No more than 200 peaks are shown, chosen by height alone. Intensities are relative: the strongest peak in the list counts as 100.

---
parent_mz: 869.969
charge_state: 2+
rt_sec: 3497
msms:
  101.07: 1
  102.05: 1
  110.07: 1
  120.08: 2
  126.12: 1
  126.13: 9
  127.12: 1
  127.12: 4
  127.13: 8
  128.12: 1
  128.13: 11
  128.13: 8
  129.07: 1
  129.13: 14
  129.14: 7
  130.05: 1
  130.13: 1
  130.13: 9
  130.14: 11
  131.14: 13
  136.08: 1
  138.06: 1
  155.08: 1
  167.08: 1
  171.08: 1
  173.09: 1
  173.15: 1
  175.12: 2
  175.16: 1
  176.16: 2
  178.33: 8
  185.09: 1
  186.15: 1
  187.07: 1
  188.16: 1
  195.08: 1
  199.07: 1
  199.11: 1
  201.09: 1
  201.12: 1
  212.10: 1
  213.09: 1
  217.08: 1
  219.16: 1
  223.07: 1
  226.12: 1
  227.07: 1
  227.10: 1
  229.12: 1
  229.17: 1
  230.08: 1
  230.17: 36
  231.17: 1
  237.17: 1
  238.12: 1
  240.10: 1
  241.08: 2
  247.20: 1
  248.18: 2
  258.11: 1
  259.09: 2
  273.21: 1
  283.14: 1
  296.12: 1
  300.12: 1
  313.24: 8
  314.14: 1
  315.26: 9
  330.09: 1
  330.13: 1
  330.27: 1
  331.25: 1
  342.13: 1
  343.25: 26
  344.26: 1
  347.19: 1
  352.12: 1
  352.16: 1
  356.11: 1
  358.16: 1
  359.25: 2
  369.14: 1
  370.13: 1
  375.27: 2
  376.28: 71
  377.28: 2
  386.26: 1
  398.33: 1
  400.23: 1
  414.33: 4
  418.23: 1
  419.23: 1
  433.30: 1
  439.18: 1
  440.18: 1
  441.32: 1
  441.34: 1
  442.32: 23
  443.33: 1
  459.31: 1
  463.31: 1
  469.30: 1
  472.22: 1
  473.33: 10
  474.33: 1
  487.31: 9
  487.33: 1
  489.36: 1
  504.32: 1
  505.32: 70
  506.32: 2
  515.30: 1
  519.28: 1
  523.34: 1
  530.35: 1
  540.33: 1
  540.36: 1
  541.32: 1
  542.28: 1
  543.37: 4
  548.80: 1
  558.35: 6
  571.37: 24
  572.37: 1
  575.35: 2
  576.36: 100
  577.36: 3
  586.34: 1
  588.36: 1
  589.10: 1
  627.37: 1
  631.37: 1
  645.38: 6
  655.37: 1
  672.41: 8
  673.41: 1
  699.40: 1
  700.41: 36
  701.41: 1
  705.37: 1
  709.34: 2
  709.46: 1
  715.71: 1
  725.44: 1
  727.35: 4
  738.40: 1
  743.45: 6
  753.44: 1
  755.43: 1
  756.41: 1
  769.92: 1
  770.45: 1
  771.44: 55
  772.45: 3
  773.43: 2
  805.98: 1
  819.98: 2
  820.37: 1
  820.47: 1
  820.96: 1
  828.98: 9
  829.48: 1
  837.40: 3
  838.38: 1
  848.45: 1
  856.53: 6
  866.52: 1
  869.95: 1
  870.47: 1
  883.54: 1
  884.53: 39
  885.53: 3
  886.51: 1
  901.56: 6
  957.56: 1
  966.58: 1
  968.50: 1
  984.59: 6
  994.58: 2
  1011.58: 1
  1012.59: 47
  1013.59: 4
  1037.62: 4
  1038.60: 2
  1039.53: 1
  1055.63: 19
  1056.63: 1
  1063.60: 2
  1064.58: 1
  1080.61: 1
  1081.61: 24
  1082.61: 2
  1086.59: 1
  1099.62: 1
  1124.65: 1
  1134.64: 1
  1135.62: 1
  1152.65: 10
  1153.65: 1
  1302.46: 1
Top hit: [TMT6plex]-LVEEAIQC[Trioxidation]AEK[TMT6plex] 90%
Mods: a TMT 6/10/11-plex tag on the N-terminus, trioxidation on C8 and a TMT 6/10/11-plex tag on K11
Molecular formula: C68[13C]8H129N15[15N]2O26S
Theoretical neutral mass: 1737.9224 Da
Intensity explained: 78%
Source protein: Enoyl-CoA hydratase, mitochondrial (Echs1, Q8BH95)
Residues: 218-228
Taxon: Mus musculus
Order not fixed by the main ion series: none
Assigned peaks: 101.07 -> immonium Q, 102.05 -> immonium E, 126.12 -> reporter, 126.13 -> reporter, 127.12 -> reporter, 127.12 -> reporter, 127.13 -> reporter, 128.12 -> reporter, 128.13 -> reporter, 128.13 -> reporter, 129.13 -> reporter, 129.14 -> reporter, 130.13 -> reporter, 130.13 -> reporter, 130.14 -> reporter, 131.14 -> reporter, 173.09 -> internal EA-CO, 201.09 -> internal EA, 201.12 -> internal VE-CO, 229.12 -> internal VE, 230.17 -> cleaved tag, 231.17 -> cleaved tag M+1, 241.08 -> internal EE-H2O, 259.09 -> internal EE, 315.26 -> a1, 330.13 -> internal EEA, 343.25 -> b1, 344.26 -> b1 M+1, 358.16 -> internal VEE, 359.25 -> y1-NH3, 376.28 -> y1, 377.28 -> y1 M+1, 414.33 -> a2, 442.32 -> b2, 443.33 -> b2 M+1, 487.31 -> y2-H2O, 505.32 -> y2, 506.32 -> y2 M+1, 543.37 -> a3, 558.35 -> y3-H2O, 571.37 -> b3, 572.37 -> b3 M+1, 576.36 -> y3, 577.36 -> y3 M+1, 672.41 -> a4, 673.41 -> a4 M+1, 700.41 -> b4, 701.41 -> b4 M+1, 709.34 -> y4-H2O, 727.35 -> y4, 743.45 -> a5, 753.44 -> b5-H2O, 771.44 -> b5, 772.45 -> b5 M+1, 837.40 -> y5-H2O, 838.38 -> y5-NH3, 856.53 -> a6, 866.52 -> b6-H2O, 884.53 -> b6, 885.53 -> b6 M+1, 968.50 -> y6, 984.59 -> a7, 994.58 -> b7-H2O, 1012.59 -> b7, 1013.59 -> b7 M+1, 1039.53 -> y7

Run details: Source species: Mus musculus. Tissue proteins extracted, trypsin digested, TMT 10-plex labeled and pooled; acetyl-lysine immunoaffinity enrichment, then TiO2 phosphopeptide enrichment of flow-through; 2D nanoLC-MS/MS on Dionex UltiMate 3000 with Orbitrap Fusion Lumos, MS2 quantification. Digestion: trypsin. Instrument: Orbitrap Fusion Lumos.